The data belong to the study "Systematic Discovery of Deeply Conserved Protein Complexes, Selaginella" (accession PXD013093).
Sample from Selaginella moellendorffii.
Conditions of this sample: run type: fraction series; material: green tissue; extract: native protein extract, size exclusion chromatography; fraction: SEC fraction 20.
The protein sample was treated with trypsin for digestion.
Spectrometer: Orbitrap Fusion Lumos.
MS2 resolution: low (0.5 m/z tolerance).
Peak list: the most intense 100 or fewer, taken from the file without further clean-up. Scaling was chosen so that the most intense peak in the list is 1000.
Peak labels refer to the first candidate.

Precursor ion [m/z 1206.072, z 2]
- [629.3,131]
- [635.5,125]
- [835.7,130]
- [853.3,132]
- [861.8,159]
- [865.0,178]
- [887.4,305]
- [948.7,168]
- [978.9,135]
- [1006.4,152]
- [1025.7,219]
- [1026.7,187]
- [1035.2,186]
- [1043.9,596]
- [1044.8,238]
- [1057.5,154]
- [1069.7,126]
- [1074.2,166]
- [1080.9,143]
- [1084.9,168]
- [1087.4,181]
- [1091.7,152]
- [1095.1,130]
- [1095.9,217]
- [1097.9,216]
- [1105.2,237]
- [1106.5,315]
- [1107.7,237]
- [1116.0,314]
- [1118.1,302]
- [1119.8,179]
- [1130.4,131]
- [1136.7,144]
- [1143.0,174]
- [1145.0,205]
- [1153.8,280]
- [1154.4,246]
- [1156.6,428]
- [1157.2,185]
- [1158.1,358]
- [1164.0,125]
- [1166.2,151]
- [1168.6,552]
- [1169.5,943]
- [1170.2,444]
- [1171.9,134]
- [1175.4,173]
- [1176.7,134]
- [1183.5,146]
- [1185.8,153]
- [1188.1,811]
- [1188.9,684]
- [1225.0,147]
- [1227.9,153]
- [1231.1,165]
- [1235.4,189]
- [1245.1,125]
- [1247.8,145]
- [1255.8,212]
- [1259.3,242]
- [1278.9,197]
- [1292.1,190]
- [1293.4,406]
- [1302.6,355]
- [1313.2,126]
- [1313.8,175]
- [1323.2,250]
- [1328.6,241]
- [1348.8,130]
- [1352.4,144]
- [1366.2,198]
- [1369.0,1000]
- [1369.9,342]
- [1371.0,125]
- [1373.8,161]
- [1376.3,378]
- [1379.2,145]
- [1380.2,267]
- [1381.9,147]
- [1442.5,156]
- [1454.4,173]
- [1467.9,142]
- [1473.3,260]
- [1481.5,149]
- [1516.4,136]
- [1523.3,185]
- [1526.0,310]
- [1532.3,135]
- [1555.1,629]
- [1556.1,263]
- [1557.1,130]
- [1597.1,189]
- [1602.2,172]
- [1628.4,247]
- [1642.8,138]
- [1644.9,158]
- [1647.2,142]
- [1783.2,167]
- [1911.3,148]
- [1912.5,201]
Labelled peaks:
- y5, 629.3
- b11, 887.4
- b13-H2O, 1025.7
- b13, 1043.9
- b13 iso1, 1044.8
- y9, 1069.7
- b14, 1156.6
- b15, 1227.9
- y11, 1255.8
- y12, 1369.0
- y12 iso1, 1369.9
- y13, 1467.9
- b18, 1555.1
- b18 iso1, 1556.1
- b20, 1783.2
- b21, 1911.3
Potential peptides:
1) GAGAGNDTTAAGVLADVLDLQDYFG, probability 0.90
Molecular formula: C104H159N27O39 | Residues whose order the peaks leave open: G1-A11, V17-L18, D19-L20, D22-G25